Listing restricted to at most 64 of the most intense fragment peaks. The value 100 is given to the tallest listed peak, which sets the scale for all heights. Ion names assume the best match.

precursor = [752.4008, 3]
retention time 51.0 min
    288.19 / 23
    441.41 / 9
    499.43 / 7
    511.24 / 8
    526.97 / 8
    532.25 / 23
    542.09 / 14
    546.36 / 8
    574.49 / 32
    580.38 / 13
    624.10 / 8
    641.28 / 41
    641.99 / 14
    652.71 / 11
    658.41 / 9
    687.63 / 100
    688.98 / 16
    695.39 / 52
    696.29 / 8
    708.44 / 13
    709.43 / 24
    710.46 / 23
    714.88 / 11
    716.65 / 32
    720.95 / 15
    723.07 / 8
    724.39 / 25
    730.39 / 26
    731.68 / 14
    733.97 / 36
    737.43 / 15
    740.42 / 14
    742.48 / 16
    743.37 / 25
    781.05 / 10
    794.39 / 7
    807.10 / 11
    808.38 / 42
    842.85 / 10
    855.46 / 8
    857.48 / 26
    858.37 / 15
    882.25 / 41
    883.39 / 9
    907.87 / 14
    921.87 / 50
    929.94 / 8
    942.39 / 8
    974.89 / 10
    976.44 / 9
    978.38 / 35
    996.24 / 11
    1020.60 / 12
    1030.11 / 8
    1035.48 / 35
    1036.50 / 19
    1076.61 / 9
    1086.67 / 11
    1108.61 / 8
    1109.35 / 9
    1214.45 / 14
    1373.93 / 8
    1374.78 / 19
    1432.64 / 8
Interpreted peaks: nothing assigned
Top hit: unassigned

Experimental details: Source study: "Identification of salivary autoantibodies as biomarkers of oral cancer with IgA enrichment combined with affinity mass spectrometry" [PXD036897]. organism=Homo sapiens. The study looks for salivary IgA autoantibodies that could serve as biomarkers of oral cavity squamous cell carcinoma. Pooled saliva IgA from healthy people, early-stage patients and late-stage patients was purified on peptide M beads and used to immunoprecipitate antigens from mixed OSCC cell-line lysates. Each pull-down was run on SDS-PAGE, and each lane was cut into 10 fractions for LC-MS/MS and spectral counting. Recorded for this sample: run type: fraction series; strain: OECM-1 and SCC4 cell lysate (mixed); material: antigens immunoprecipitated with salivary IgA; treatment: pull-down with pooled salivary IgA (peptide M beads); extract: SDS-PAGE in-gel tryptic digest; fraction: gel slice 04. Cleaved with trypsin. Recorded with CID fragmentation (instrument: LTQ Orbitrap XL). Low-resolution MS/MS; allow 0.5 m/z on fragment masses.